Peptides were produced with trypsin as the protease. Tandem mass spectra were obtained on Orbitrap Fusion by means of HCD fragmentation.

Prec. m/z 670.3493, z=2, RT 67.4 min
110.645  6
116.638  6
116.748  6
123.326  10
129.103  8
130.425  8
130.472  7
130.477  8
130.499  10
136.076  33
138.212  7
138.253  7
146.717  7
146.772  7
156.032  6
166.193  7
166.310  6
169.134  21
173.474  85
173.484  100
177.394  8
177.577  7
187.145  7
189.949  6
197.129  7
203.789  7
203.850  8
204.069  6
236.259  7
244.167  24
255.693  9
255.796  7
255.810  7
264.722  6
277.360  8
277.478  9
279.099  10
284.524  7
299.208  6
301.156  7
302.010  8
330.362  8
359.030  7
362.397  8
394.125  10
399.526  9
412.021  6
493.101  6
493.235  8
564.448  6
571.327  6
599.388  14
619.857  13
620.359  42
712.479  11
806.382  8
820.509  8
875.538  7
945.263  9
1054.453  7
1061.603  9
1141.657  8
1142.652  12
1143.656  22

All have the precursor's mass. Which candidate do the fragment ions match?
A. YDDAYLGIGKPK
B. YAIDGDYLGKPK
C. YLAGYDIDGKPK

The answer is A. Matched b and y ion counts: 7 for A, 1 for B and 1 for C.

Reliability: 99%
Ions assigned:
mz,ion
129.103,y1-H2O
136.076,imm(Y)
244.167,y2
279.099,b2
394.125,b3
599.388,y6
712.479,y7
875.538,y8
1061.603,y10